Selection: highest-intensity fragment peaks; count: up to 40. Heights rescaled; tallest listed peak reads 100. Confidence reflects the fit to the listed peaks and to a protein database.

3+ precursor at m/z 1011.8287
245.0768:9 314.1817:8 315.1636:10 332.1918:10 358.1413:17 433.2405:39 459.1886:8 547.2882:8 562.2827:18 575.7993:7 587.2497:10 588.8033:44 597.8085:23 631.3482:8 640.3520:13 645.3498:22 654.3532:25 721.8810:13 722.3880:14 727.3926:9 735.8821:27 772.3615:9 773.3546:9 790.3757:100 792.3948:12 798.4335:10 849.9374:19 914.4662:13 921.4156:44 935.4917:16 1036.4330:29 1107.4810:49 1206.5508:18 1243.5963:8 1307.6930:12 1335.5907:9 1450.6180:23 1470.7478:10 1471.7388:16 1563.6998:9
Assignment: KVGALEEAHTGTLYIDEVADMPMETQGK [strong]
Chemical formula: C130H209N33O46S2
Error: +5.7 ppm
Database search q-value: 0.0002
Precursor neutral mass: 3032.464 Da
Identified fragments: y3 at 332.1918 | y4 at 433.2405 | y5 at 562.2827 | y7 at 790.3757 | y8 at 921.4156 | y9 at 1036.4330 | y10 at 1107.4810 | y11 at 1206.5508 | y12 at 1335.5907 | y13 at 1450.6180 | y14 at 1563.6998 | b7 at 727.3926 | b8 at 798.4335 | b9 at 935.4917 | b11²⁺ at 547.2882 | b12²⁺ at 597.8085 | b13 at 1307.6930 | b13²⁺ at 654.3532 | b14 at 1470.7478 | b14²⁺ at 735.8821 | b16²⁺ at 849.9374 | b17²⁺ at 914.4662 | y3-H2O at 314.1817 | y3-NH3 at 315.1636 | y7-H2O at 772.3615 | y7-NH3 at 773.3546 | b12-H2O²⁺ at 588.8033 | b13-H2O²⁺ at 645.3498 | DE internal at 245.0768 | PME internal at 358.1413 | PMET internal at 459.1886 | PMETQ internal at 587.2497 | b14 isotope at 1471.7388

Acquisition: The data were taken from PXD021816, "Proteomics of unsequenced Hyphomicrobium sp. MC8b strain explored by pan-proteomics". The sample material stems from Hyphomicrobium sp. MC8b. The sample: strain: MC8b; material: cells; medium: mineral minimal medium; time: exponential phase; genome: PRJEB40967. The protein sample was treated with trypsin for digestion. Measured on Q Exactive HF.